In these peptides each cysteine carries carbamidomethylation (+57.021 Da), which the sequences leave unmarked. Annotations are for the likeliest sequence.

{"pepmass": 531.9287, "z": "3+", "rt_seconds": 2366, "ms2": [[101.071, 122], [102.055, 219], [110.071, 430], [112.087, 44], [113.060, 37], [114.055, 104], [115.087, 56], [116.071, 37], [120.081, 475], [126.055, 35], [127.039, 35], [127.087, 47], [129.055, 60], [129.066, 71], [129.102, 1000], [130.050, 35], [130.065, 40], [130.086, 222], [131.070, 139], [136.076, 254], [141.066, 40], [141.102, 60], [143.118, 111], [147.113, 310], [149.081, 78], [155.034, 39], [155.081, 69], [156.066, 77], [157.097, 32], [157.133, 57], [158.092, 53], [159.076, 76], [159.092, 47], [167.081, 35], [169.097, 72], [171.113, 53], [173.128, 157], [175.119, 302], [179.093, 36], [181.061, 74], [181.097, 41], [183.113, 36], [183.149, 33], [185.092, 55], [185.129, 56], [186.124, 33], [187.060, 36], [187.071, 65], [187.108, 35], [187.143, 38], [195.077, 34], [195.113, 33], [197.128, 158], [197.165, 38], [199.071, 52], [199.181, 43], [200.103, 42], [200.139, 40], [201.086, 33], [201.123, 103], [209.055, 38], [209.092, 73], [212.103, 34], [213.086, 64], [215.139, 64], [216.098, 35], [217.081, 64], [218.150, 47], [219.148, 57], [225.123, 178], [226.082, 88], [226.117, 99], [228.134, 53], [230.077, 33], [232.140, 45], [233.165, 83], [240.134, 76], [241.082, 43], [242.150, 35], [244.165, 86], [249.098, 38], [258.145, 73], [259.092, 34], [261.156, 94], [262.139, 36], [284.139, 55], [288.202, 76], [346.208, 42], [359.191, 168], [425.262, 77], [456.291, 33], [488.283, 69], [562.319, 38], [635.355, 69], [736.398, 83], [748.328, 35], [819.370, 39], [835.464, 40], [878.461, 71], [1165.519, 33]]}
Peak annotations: 147.113 is y1; 261.156 is y2; 488.283 is y4; 635.355 is y5; 736.398 is y6; 835.464 is y7; 129.102 is y1-H2O; 130.086 is y1-NH3; 226.082 is b2-H2O; 102.055 is a1; 216.098 is a2; 120.081 is immonium F
Assignment: ENEEEKVTFNLNK
Confidence: near certain
Modifications: none | Molecular formula: C68H108N18O26 | Theoretical neutral mass: 1592.7682 Da | Precursor error: -2.5 ppm | Share of listed intensity explained: 31% | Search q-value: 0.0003 | Precursor neutral mass: 1592.764 Da

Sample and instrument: This one is from Mus musculus. Sample details: strain: Fh1-/- clone 1 cell line; material: cells; genotype: Fh1 knockout; time: 48 hours culture; extract: RIME immunoprecipitation, on-bead tryptic digest. The sample was digested using trypsin. Spectra were recorded on Q Exactive HF using HCD fragmentation.